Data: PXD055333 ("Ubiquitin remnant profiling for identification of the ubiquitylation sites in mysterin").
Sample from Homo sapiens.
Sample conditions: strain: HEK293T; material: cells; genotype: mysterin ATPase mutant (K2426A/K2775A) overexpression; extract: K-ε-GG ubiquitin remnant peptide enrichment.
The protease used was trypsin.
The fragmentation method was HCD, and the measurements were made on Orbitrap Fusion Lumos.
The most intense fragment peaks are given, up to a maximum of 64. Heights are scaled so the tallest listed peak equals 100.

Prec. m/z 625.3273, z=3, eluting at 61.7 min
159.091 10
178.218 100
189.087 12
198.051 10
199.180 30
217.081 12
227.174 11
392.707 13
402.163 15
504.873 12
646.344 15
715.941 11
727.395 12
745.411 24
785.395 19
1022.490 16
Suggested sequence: SENAVVDGPFLVEK[GG]QK
Certainty: fairly high, 85%
Lower-ranked matches: another sequence or form (very low, 15%)
Molecular formula: C82H132N22O28
Monoisotopic mass: 1872.9581 Da
Matched intensity: 24%
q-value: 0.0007
Protein: NHL repeat-containing protein 2 (NHLRC2, Q8NBF2)
Location: 574-589
Species: Homo sapiens
Observed mass: 1872.960 Da
Peak assignments:
m/z 189.087: a2
m/z 217.081: b2
m/z 402.163: b4
m/z 646.344: y4
m/z 745.411: y5